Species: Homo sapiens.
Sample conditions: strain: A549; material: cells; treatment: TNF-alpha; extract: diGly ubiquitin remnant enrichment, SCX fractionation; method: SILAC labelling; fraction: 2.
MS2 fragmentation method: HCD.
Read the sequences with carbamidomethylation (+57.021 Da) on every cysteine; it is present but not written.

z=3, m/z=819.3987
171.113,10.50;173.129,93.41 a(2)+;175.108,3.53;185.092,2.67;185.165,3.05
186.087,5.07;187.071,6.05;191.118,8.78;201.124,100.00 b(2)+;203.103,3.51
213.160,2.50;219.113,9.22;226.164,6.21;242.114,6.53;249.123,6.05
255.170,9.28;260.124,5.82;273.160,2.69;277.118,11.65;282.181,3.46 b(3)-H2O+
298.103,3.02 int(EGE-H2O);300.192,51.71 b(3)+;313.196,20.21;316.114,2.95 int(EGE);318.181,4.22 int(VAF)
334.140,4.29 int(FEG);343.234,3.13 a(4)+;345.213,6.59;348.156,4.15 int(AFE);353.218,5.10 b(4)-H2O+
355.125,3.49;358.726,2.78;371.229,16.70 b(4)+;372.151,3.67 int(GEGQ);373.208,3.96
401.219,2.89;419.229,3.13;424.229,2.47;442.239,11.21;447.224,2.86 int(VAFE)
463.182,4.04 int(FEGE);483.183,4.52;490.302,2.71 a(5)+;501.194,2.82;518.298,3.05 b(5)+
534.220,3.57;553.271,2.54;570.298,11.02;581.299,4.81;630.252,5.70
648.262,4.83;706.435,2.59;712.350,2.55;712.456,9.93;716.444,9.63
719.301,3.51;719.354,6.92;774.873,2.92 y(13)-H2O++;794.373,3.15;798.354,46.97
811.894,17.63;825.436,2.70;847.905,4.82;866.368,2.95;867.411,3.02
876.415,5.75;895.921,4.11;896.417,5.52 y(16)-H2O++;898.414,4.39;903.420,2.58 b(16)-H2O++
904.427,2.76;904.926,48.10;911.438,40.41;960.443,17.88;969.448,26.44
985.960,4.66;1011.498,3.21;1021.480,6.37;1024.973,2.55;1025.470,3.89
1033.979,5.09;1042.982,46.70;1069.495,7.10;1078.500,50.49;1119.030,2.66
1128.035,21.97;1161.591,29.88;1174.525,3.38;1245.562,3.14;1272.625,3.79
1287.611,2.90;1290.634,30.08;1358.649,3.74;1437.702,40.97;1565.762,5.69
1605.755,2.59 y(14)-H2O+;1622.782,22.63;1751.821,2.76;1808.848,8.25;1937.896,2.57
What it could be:
1. SLVAFEGEGQFEKLCQESAKQA, 60%
Measured neutral mass: 2455.174 Da